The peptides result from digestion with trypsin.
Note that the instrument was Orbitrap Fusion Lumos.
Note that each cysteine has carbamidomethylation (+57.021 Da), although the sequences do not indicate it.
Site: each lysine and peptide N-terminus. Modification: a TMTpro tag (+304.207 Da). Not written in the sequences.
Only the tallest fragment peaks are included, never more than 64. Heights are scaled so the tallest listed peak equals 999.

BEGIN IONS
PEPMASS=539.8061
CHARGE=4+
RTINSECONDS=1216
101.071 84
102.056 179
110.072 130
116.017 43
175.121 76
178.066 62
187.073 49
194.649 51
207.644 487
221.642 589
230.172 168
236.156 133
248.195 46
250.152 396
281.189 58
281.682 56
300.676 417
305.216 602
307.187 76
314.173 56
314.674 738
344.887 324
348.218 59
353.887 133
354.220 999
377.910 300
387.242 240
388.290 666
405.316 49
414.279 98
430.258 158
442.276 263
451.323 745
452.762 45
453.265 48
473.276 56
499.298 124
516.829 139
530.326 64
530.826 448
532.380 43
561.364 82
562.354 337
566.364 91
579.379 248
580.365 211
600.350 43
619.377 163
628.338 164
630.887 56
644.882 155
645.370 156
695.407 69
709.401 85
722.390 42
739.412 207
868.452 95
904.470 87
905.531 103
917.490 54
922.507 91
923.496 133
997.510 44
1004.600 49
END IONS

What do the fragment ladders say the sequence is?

Precursor m/z = 539.8061, charge = 4+, neutral mass = 2155.195 Da.

Take water plus a proton (19.018) as the start and read the y series from the C-terminus:
y1 451.323: +432.305 = K(+304.21)
y2 579.379: +128.056 = Q
y3 739.412: +160.033 = C(+57.02)
y4 868.452: +129.040 = E
Difference between MH+ and the last y ion: 1287.75 = a stretch of undetermined residues

Take a proton (1.007) as the start and read the b series from the N-terminus:
b1 442.276: +441.269 = H with the terminal +304.21
b2 499.298: +57.022 = G
b3 628.338: +129.040 = E

Joining the ladders at b 628.338 and y 868.452: 660.42 = a stretch of undetermined residues

From these steps alone: HGE(660.42 Da)ECQK.

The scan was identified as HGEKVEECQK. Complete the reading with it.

660.42 Da is K(+304.21)VE, whose residues add up to 660.413.
Calculated mass 2155.188 Da; observed 2155.195 Da.

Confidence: 99%
Peaks accounted for: 354.220: b4 3+, 451.323: y1, 314.674: b3 2+, 305.216: cleaved tag, 221.642: b1 2+, 530.826: b4 2+, 250.152: b2 2+, 562.354: y2-NH3, 442.276: b1, 579.379: y2, 387.242: b5 3+, 580.365: b5 2+, 739.412: y3, 102.056: imm E, 628.338: b3, 619.377: internal-GEK, 430.258: b6 3+, 644.882: b6 2+, 110.072: imm H, 499.298: b2, 414.279: a1, 868.452: y4, 709.401: b7 2+, 101.071: imm Q, 281.682: y2-NH3 2+, 473.276: b7 3+, 187.073: internal-GE, 532.380: internal-KV, 600.350: a3, 722.390: y3-NH3